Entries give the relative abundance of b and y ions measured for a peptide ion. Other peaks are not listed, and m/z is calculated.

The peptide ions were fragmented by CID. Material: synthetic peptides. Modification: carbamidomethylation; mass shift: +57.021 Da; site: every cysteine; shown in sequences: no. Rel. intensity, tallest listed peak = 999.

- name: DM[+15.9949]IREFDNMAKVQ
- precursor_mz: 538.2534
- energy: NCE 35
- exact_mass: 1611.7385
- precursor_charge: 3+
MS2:
223.142(17) y4²⁺, 246.145(91) y2, 263.070(101) b2, 266.631(3) b4²⁺,
288.662(22) y5²⁺, 331.152(28) b5²⁺, 345.684(68) y6²⁺, 374.240(179) y3,
376.154(44) b3, 403.197(22) y7²⁺, 404.687(153) b6²⁺, 445.277(999) y4,
462.200(173) b7²⁺, 519.221(481) b8²⁺, 532.255(54) b4, 541.253(5) y9²⁺,
576.317(324) y5, 584.742(522) b9²⁺, 619.303(143) y10²⁺, 620.260(76) b10²⁺,
661.297(78) b5, 675.845(434) y11²⁺, 690.360(116) y6, 733.842(274) b12²⁺,
749.363(20) y12²⁺, 805.387(45) y7, 808.366(41) b6, 923.393(79) b7,
952.456(8) y8, 1037.436(56) b8, 1168.476(2) b9, 1239.513(4) b10
//

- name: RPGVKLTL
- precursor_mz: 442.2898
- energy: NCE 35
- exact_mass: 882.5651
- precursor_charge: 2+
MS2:
132.102(33) y1, 233.150(549) y2, 254.161(134) b2, 269.677(11) b5²⁺,
311.183(192) b3, 315.713(2) y6²⁺, 326.219(230) b6²⁺, 346.234(56) y3,
364.239(21) y7²⁺, 376.742(999) b7²⁺, 410.251(518) b4, 474.329(88) y4,
538.346(530) b5, 573.397(5) y5, 630.419(24) y6, 651.430(978) b6,
727.471(155) y7, 752.478(75) b7
//

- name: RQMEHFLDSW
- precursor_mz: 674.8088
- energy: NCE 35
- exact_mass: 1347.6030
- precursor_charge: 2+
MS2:
205.097(40) y1, 285.167(18) b2, 292.129(93) y2, 341.658(142) b5²⁺,
407.156(24) y3, 415.192(325) b6²⁺, 416.207(21) b3, 467.209(4) y7²⁺,
471.734(262) b7²⁺, 520.240(95) y4, 529.248(999) b8²⁺, 532.729(11) y8²⁺,
545.250(202) b4, 572.764(693) b9²⁺, 596.758(10) y9²⁺, 667.309(40) y5,
682.309(242) b5, 804.367(81) y6, 829.377(242) b6, 933.410(13) y7,
942.461(226) b7, 1057.488(134) b8, 1064.451(13) y8, 1144.520(19) b9,
1192.509(4) y9
//